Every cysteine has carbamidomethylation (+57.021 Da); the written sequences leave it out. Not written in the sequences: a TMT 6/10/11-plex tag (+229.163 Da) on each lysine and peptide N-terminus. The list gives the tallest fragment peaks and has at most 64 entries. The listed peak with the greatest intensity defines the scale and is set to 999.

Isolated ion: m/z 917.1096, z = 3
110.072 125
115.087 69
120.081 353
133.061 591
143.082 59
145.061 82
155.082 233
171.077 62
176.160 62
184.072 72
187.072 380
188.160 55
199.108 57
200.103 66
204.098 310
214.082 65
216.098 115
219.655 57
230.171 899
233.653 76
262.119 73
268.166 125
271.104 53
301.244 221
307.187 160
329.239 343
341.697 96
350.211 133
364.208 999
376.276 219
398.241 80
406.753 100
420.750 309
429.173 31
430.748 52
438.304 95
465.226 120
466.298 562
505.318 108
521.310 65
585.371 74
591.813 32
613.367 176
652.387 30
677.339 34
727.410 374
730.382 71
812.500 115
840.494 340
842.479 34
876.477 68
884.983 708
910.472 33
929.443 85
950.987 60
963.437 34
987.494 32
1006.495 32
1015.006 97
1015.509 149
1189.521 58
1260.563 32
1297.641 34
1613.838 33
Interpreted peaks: y1 = 133.061; y2 = 204.098; b1 = 329.239; b2 = 466.298; b2++ = 233.653; b3 = 613.367; b3++ = 307.187; b4 = 727.410; b4++ = 364.208; b5 = 840.494; b5++ = 420.750; b13++ = 1015.006; y2-NH3 = 187.072; b13-NH3++ = 1006.495; a1 = 301.244; a2 = 438.304; a3 = 585.371; a5 = 812.500; internal-AA-CO = 115.087; internal-AA = 143.082; internal-SG = 145.061; internal-GAA = 200.103; internal-SGA = 216.098; internal-FN = 262.119; internal-PEDDKD = 929.443; Imm-H = 110.072; Imm-F = 120.081; whole tag = 230.171; b13++ 13C = 1015.509
Suggested sequence: VHFNLPEDDKDMEASSGSGAAN (good)
Mods: only the fixed ones
Elemental formula: C110[13C]8H183N29[15N]2O42S
Calculated monoisotopic mass: 2748.3067 Da
Precursor mass error: +0.1 ppm
Bond coverage: 8 of 21
Taxon: Mus musculus
Measured neutral mass: 2748.307 Da
Specificity: one end was not made by the enzyme

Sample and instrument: Source species: Mus musculus. Sample conditions: strain: C57BL/6 background; material: tibialis anterior muscle; health: mixed: healthy and Duchenne muscular dystrophy models; multiplexed genotypes: wild type, mdx, mdx52 (3 mice each); fraction: IEF fraction 27. Cleaved with trypsin. Acquisition details: instrument Q Exactive, fragmentation HCD.